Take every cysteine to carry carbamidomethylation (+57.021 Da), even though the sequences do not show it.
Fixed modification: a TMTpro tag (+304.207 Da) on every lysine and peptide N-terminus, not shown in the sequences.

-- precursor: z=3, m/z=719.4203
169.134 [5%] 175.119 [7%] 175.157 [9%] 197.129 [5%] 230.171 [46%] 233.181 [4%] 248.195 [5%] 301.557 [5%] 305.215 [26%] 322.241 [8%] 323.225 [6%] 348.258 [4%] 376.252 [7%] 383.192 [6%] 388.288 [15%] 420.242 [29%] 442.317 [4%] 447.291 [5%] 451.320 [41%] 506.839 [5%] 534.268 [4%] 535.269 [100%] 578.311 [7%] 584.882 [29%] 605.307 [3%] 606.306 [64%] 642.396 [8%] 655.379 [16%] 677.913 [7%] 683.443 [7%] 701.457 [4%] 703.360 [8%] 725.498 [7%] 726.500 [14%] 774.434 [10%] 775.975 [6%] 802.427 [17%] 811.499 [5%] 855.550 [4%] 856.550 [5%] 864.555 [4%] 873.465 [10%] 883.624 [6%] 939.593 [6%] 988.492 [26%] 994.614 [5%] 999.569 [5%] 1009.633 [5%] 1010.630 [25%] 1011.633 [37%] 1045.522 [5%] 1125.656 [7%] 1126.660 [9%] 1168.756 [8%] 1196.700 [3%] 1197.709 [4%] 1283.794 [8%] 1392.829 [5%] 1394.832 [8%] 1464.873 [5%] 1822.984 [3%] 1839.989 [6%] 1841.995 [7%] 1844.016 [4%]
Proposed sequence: DDAPVADGVEKK [99%]
Mods: only the fixed ones
Elemental formula: C76[13C]21H161N17[15N]6O30
Calculated monoisotopic mass: 2155.2306 Da
Intensity explained: 57%
Species: Rattus norvegicus
Stretches of unproven order: none
Matched peaks:
mz,ion
535.27,b2
606.31,b3
451.32,y1
584.88,y5²⁺
420.24,b1
988.49,b7
305.22,tag ion
802.43,b5
873.47,b6
774.43,a5
642.40,y6²⁺
703.36,b4
1168.76,y5
1283.79,y6
578.31,a3
677.91,y7²⁺
383.19,DAPV internal
775.98,y9²⁺
883.62,y2
811.50,y10²⁺
197.13,PV internal
169.13,PV-CO internal
506.84,y3²⁺
1045.52,b8
442.32,y2²⁺

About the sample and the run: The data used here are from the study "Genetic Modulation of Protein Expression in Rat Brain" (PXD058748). Species sampled: Rattus norvegicus. Conditions of this sample: material: whole brain. enzyme=trypsin. MS instrument: Orbitrap Fusion | fragmentation: HCD.